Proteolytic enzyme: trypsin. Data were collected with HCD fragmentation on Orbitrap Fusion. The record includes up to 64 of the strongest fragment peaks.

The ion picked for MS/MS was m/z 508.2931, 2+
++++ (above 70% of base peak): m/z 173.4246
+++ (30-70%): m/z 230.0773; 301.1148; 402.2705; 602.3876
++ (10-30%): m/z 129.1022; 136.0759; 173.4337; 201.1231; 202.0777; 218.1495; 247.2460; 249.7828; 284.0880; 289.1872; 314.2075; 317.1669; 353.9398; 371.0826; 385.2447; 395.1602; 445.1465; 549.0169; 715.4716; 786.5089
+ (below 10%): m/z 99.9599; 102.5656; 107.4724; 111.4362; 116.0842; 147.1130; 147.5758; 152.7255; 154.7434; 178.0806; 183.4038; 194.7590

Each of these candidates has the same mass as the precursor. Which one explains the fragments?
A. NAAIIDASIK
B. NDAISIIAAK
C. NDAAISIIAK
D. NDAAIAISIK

The answer is B. Matches (b and y ions) = 1 for A, 9 for B, 6 for C and 5 for D.

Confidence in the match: 99%
Peak identities: 602.3876 (y6) | 230.0773 (b2) | 301.1148 (b3) | 402.2705 (y4) | 129.1022 (y1-H2O) | 715.4716 (y7) | 786.5089 (y8) | 289.1872 (y3) | 385.2447 (y4-NH3) | 284.0880 (b3-NH3) | 314.2075 (ISI internal) | 201.1231 (y2-NH3) | 218.1495 (y2) | 147.1130 (y1)